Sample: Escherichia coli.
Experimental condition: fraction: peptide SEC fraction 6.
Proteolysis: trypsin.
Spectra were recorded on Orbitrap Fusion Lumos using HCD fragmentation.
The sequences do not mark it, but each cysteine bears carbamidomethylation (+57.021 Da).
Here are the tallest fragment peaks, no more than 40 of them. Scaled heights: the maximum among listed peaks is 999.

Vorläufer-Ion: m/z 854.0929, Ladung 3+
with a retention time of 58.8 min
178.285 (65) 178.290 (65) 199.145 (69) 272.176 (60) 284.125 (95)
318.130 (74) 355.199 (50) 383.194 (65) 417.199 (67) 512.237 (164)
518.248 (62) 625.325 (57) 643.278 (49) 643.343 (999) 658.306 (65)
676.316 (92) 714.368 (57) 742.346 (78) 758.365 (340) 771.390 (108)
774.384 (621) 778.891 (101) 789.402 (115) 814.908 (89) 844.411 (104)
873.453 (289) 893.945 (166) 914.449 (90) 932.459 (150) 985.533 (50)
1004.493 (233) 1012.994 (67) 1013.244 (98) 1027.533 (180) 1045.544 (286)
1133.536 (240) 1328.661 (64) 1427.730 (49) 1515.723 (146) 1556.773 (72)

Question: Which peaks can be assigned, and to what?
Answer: 643.343 = y6, 774.384 = y7, 758.365 = y14++, 873.453 = y8, 1045.544 = b10, 1133.536 = y10, 1004.493 = y9, 1027.533 = b10-H2O, 512.237 = int PEGVE, 932.459 = b9, 1515.723 = y14, 789.402 = b8, 771.390 = b8-H2O, 284.125 = int PEG, 676.316 = b7, 914.449 = b9-H2O, 814.908 = y15++, 318.130 = b3, 1556.773 = b15, 417.199 = b4, 658.306 = b7-H2O, 383.194 = int PEGV, 1328.661 = b13, 518.248 = b5, 1427.730 = b14, 643.278 = int PEGVEM

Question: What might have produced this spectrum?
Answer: TTDVTGTIE[Methyl]LPEGVEMVMPGDNIK (0.90)

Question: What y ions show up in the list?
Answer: y6, y7, y8, y9, y10, y14 and y15.

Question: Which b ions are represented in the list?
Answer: b3, b4, b5, b7, b8, b9, b10, b13, b14 and b15.

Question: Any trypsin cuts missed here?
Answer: None.